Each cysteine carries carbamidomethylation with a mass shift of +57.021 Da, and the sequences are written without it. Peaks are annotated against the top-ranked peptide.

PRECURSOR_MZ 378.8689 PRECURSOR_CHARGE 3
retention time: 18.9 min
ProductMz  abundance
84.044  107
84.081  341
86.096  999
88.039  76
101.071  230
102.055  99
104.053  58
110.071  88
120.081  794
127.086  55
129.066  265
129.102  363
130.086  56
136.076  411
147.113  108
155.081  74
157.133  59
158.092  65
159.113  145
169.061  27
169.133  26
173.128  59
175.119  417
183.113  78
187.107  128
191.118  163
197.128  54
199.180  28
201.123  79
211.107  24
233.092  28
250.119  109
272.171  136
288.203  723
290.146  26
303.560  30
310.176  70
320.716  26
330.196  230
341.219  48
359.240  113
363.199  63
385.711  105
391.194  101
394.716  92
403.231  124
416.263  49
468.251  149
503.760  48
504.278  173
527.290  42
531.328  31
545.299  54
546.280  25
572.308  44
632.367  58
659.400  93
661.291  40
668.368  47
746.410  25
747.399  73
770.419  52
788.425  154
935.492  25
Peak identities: immonium K-NH3 84.08, immonium L/I 86.10, immonium D 88.04, a2 101.07, immonium F 120.08, b2 129.07, y1-NH3 158.09, y1 175.12, y2 288.20, y6^2 330.20, y7-H2O^2 385.71, y7^2 394.72, y3 403.23, y8^2 468.25, y4 531.33, y7-H2O 770.42, y7 788.43, y8 935.49
Peptide call: AGAFQ[Deamidated]GAKDLR
Assignment confidence: high, 99%
Could also be: none
Modified residues: deamidation on Q5
Elemental formula: C49H79N15O16
Precursor mass error: +1.7 ppm
Organism: Homo sapiens
Measured neutral mass: 1133.585 Da

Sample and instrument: Sample organism: Homo sapiens. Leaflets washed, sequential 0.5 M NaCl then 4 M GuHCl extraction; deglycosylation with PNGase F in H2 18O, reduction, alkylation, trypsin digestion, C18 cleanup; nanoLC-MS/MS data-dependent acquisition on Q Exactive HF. The sample: material: aortic valve leaflet; extract: 4 M guanidine hydrochloride extract (core matrisome), deglycosylated. The peptides come from proteins digested with trypsin. Spectra were recorded on Q Exactive HF using HCD fragmentation.